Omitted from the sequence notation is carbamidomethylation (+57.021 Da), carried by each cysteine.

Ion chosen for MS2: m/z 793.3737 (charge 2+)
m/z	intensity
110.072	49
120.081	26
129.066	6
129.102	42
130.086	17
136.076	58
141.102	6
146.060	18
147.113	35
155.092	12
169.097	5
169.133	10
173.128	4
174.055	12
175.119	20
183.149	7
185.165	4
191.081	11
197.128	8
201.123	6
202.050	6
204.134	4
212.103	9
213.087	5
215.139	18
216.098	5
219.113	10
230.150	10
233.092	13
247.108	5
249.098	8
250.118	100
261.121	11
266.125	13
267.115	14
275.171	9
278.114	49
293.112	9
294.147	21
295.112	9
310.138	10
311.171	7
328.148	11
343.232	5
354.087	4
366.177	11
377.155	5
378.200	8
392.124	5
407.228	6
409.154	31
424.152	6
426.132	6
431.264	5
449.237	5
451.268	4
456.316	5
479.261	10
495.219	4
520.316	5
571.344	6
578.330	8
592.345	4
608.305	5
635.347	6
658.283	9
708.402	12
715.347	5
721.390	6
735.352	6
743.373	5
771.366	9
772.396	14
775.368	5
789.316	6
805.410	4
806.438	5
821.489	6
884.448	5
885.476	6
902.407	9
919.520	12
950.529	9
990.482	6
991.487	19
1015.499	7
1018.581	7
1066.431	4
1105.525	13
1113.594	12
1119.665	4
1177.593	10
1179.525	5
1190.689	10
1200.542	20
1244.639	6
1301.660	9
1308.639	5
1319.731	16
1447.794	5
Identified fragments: imm(H) at 110.07 | y(1)-H2O at 129.10 | y(1)-NH3 at 130.09 | imm(Y) at 136.08 | y(1) at 147.11 | y(2)-CH4SO at 230.15 | a(2) at 250.12 | b(2) at 278.11 | y(2) at 294.15 | y(3)-CH4SO at 343.23 | int IHD at 366.18 | b(3)-NH3 at 392.12 | y(3) at 407.23 | b(3) at 409.15 | int MYE at 424.15 | y(4)-CH4SO at 456.32 | int IHDL at 479.26 | int EIHD at 495.22 | y(4) at 520.32 | y(5)-CH4SO at 571.34 | y(5) at 635.35 | y(6)-CH4SO at 708.40 | y(6) at 772.40 | y(7)-CH4SO at 821.49 | y(7) at 885.48 | y(8)-CH4SO at 950.53 | b(8) at 1066.43 | y(9)-CH4SO at 1113.59 | y(9) at 1177.59 | b(9) at 1179.53 | y(10)-CH4SO at 1244.64 | y(10) at 1308.64
Shortlist:
- NYMYEIHDLIM(+15.99)K [0.99]
Calculated monoisotopic mass: 1584.7316 Da
Precursor error: +0.8 ppm
Matched intensity: 49%
Measured neutral mass: 1584.733 Da

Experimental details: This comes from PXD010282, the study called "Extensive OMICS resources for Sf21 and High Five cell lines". The study's record names Spodoptera frugiperda and Trichoplusia ni. Experimental condition: strain: Sf21; material: cells; extract: tryptic peptides, high pH reversed-phase prefractionated; method: MaxQuant Andromeda peak list, HCD FTMS. Protein cleavage by trypsin. Where isotope peaks gave a fragment's charge, it was converted to its singly charged m/z.